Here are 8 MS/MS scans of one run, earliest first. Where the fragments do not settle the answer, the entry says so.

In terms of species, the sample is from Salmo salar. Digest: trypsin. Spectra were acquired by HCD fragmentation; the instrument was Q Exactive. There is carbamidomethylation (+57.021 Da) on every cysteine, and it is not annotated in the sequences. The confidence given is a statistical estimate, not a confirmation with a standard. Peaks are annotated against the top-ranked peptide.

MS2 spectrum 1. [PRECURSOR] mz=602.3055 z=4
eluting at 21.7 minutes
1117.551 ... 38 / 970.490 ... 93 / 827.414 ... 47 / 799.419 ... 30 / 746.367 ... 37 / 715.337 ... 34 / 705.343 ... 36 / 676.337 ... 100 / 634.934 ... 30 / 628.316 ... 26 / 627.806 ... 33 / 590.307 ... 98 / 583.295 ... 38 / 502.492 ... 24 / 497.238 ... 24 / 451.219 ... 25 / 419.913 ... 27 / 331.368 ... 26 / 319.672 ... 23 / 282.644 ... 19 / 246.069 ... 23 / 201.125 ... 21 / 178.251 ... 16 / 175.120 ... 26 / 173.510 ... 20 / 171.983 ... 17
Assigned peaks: 175.120 -> y1+; 590.307 -> y4+; 705.343 -> y5+; 970.490 -> y7+; 1117.551 -> y8+; 627.806 -> y9++; 676.337 -> y10++; 451.219 -> y10+++; 746.367 -> y18+++; 583.295 -> b6+; 827.414 -> b8+
Likeliest peptide: APSRNGMLLNPHFHKDWQTR at M+1
Posterior probability: 95%
Calculated mass: 2404.1971 Da

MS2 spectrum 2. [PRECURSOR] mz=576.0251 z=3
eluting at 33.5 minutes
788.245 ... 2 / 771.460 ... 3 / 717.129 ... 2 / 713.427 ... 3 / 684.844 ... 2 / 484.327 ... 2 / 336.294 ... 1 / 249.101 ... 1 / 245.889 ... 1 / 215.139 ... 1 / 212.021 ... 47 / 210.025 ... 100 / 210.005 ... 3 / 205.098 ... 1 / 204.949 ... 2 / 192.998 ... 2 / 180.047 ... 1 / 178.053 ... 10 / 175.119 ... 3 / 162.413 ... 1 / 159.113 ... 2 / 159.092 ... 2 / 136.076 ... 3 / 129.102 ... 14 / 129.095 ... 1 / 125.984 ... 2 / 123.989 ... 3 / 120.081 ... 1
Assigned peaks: 175.119 -> y1+; 484.327 -> y4+; 713.427 -> y6+; 771.460 -> b7+
Likeliest peptide: MRSVLIALKQTPLVR at M+1
Posterior probability: 70%

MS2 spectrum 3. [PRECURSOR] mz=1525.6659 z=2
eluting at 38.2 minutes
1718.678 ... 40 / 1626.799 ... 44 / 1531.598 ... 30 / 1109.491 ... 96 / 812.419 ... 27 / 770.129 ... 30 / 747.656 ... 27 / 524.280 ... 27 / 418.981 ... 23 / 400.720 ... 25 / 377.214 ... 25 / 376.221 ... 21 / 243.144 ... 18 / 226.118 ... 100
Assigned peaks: 377.214 -> y3+; 524.280 -> y4+; 1109.491 -> y10+; 1718.678 -> y15+
Likeliest peptide: LSPQYQGQVCGLCGNYDGNANNDFTTR at M+1
Posterior probability: 60%

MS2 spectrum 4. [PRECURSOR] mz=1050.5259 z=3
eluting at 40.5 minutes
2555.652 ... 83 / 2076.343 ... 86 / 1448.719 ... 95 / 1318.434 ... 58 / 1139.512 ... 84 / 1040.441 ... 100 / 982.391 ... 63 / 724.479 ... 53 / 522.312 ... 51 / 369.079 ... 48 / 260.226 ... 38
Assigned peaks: 1040.441 -> y10+; 1139.512 -> y11+; 1448.719 -> y14+
Likeliest peptide: VLEKTKEMIDSSPNQPLVVMEMESGASAK at M+1
Posterior probability: 60%

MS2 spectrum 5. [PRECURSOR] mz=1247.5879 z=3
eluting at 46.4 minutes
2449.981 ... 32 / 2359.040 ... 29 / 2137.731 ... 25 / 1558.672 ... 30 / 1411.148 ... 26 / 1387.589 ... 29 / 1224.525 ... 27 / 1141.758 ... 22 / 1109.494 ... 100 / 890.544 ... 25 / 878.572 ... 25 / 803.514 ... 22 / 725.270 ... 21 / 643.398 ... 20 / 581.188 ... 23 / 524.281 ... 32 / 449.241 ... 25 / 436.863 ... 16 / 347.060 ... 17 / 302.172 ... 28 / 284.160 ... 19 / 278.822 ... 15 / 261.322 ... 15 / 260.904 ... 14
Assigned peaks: 524.281 -> y4+; 1109.494 -> y10+; 1224.525 -> y11+; 1387.589 -> y12+; 1558.672 -> y14+; 302.172 -> b3+; 449.241 -> b4+; 803.514 -> b7+; 890.544 -> b8+; 284.160 -> b3-H2O+
Likeliest peptide: TSLFIKLSPQYQGQVCGLCGNYDGNANNDFTTR at M+2
Posterior probability: 85%
Calculated mass: 3737.7202 Da | Species: Salmo salar

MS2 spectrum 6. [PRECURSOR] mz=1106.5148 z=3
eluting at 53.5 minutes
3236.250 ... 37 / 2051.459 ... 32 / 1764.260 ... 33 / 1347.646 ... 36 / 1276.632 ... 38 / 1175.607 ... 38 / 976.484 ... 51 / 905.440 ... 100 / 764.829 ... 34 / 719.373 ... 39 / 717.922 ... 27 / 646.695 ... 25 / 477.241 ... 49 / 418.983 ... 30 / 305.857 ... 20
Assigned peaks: 477.241 -> y4+; 719.373 -> y6+; 905.440 -> y7+; 976.484 -> y8+; 1276.632 -> y11+; 1347.646 -> y12+
Likeliest peptide: TIHDIFQSMEYGPSSSSTATAQAWLESQSR at M+2
Posterior probability: 60%

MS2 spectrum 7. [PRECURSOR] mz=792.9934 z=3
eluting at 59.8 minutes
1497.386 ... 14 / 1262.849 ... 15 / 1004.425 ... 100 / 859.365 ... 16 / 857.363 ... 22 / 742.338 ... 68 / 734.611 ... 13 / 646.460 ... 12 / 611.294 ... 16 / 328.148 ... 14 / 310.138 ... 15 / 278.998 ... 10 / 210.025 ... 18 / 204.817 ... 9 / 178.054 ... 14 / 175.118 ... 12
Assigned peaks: 175.118 -> y1+; 611.294 -> y4+; 742.338 -> y5+; 857.363 -> y6+; 1004.425 -> y7+; 310.138 -> int(PTE-H2O); 328.148 -> int(PTE)
Likeliest peptide: VDPTEYYEDCVFDMCLYR at M+2
Posterior probability: 90%
Calculated mass: 2373.9592 Da

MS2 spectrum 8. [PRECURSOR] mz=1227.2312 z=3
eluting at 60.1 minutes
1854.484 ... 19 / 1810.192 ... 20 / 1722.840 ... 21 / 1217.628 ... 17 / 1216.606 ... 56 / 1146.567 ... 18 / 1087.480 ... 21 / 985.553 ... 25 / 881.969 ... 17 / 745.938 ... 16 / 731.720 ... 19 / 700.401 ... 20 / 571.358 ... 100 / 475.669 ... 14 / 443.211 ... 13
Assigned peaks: 571.358 -> y5+; 700.401 -> y6+; 985.553 -> y8+; 1087.480 -> b10+
Likeliest peptide: HAQGGMWYGVDVNNEDIADNYLACVWEPSIVR at M+1
Posterior probability: 55%